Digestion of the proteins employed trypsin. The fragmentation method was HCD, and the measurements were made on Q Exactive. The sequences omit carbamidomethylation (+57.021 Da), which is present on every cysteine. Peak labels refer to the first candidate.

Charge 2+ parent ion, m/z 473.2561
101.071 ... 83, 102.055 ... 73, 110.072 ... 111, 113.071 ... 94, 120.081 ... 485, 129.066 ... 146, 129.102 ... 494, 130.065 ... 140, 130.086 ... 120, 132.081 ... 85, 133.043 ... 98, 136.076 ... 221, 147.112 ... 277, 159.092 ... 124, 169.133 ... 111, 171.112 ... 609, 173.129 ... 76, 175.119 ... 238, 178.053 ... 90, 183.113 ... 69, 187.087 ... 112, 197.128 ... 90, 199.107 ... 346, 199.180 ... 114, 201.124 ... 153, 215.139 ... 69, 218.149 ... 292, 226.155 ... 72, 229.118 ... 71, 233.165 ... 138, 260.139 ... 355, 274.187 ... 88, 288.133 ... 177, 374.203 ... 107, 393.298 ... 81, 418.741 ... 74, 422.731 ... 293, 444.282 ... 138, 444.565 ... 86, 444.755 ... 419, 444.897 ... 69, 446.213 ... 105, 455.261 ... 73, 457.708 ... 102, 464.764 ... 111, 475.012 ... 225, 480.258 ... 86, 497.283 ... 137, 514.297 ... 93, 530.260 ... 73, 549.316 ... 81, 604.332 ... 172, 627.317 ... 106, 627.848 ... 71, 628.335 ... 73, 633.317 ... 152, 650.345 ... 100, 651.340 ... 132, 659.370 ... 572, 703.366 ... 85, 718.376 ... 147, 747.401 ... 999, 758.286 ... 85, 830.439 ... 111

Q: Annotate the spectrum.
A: y1 = 147.112, y2 = 218.149, y6 = 650.345, y7 = 747.401, y7++ = 374.203, y8++ = 422.731, b2 = 199.107, y1-H2O = 129.102, y1-NH3 = 130.086, y2-NH3 = 201.124, y6-NH3 = 633.317, a2 = 171.112, internal PAVFD = 530.260, Imm-F = 120.081

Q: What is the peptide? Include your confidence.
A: {"TPPAVFDAK": "99%"}

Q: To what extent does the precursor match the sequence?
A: Against the calculated m/z of 473.2556, the error is +1.0 ppm.

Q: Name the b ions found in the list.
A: b2.

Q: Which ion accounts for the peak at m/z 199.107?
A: m/z 199.107 is assigned as b2, that is, the first 2 residues (TP), charge 1+.